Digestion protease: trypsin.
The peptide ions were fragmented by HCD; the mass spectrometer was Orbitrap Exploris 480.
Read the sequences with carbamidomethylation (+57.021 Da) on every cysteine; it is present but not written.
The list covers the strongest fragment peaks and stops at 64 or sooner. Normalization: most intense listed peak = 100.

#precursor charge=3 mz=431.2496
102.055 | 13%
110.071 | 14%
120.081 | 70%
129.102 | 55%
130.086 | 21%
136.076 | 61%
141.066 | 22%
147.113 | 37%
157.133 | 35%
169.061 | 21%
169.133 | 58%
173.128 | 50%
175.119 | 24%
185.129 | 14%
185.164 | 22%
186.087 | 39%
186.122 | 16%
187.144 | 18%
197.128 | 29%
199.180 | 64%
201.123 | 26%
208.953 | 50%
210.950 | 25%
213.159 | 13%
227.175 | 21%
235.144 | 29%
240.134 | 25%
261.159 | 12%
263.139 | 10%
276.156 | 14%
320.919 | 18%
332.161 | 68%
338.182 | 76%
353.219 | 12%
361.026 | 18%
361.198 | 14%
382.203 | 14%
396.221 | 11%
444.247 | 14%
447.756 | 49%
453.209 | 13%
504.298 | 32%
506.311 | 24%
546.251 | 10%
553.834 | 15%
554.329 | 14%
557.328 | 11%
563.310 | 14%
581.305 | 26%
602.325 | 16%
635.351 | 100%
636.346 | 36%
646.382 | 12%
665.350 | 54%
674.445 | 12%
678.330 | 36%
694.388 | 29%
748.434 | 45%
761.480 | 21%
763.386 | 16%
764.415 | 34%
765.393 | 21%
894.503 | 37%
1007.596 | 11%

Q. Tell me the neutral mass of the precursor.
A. Result 1290.727 Da; calc: (m/z − 1.00728) × 3.

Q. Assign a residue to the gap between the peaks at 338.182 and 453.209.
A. A difference of 115.027 is observed; it matches aspartate (D), residue mass 115.027.

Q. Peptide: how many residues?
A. It contains 11 residues.

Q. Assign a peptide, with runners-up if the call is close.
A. ANVLSLLKDYR
Conf.: confident

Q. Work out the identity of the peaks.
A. 136.076 = imm Y | 169.061 = b2-NH3 | 175.119 = y1 | 186.087 = b2 | 338.182 = y2 | 447.756 = y7²⁺ | 453.209 = y3 | 504.298 = y8²⁺ | 553.834 = y9²⁺ | 581.305 = y4 | 694.388 = y5 | 894.503 = y7 | 1007.596 = y8

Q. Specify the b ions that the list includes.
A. b2.

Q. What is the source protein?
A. Tetratricopeptide repeat protein (DW712_01200, A0A414LL25, Bacteroides intestinalis), residues 605 to 615; it is shared, with other genes numbering 2.

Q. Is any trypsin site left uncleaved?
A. Number missed: 1, directly after K8.